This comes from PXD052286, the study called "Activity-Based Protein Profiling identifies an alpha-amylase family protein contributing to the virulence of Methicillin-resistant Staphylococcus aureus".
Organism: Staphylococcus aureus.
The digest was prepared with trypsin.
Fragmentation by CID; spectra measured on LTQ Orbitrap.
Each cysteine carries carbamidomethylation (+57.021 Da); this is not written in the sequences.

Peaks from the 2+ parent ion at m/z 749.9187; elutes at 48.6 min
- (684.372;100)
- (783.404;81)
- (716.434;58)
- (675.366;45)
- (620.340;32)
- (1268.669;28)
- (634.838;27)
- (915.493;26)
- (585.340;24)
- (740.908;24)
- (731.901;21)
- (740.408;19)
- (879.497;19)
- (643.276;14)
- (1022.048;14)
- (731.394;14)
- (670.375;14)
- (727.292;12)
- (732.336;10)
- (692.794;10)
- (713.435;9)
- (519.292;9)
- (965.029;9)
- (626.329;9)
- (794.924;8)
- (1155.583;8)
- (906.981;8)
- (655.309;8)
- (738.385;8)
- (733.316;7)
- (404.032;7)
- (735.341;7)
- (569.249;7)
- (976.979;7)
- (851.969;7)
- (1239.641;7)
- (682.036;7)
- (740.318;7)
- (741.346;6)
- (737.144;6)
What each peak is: y6 at 716.43, y7 at 879.50, b4 at 519.29, b5 at 620.34, b6 at 783.40, b9 at 1155.58, b10 at 1268.67, b10 2+ at 634.84, b11 2+ at 684.37, b10-NH3 2+ at 626.33, b11-H2O 2+ at 675.37, p-H2O 2+ at 740.91, int. PQFLV at 585.34
Best hit: KYNLTYPQFLVL
Match probability: 99%
Competing matches: nothing close
Modified residues: none | Elemental formula: C74H111N15O18 | Monoisotopic mass: 1497.8232 Da | Precursor mass error: -0.2 ppm | Explained intensity: 62% | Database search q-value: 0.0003 | Protein match: HTH-type transcriptional regulator MgrA (mgrA, P0C1S0) | Location: 33-44 | Protein's organism: Staphylococcus aureus | Order not fixed by the main ion series: K1-L4, P7-F9